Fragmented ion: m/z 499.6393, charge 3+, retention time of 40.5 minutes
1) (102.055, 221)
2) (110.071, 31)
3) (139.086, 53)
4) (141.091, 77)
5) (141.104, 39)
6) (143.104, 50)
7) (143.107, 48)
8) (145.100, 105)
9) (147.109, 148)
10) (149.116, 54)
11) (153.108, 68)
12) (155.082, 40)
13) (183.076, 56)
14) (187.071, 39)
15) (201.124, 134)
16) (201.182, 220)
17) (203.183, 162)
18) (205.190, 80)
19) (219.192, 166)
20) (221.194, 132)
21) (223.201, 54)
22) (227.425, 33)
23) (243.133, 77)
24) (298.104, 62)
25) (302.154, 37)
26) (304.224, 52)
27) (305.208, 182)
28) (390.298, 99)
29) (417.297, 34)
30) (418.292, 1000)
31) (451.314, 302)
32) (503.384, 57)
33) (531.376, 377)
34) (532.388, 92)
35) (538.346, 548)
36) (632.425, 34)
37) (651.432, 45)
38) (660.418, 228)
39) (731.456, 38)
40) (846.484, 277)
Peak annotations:
E immonium 102.055
AD internal 187.071
IS internal 201.124
IE internal 243.133
tag ion 305.208
a1 390.298
b1 418.292
y1 451.314
a2 503.384
b2 531.376
y2 538.346
a3 632.425
y3 651.432
b3 660.418
b4 731.456
b5 846.484
ID: [+304.2054]-LIEADISK[+304.2054] (0.99)
PTMs: an iTRAQ 8-plex tag on the N-terminus and an iTRAQ 8-plex tag on K8; Molecular formula: C53[13C]14H117N15[15N]2O20; Theoretical neutral mass: 1495.9071 Da; Explained intensity: 66%; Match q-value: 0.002; Observed mass: 1495.896 Da; Residues the ladder does not order: none

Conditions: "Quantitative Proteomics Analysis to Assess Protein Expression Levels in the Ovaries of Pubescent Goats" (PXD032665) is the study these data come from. Species: Capra hircus. Recorded for this sample: strain: Anhui white goat; material: ovary; itraq mix: prepubertal and pubertal ovaries. Digestion was done with trypsin. Acquired on Q Exactive HF.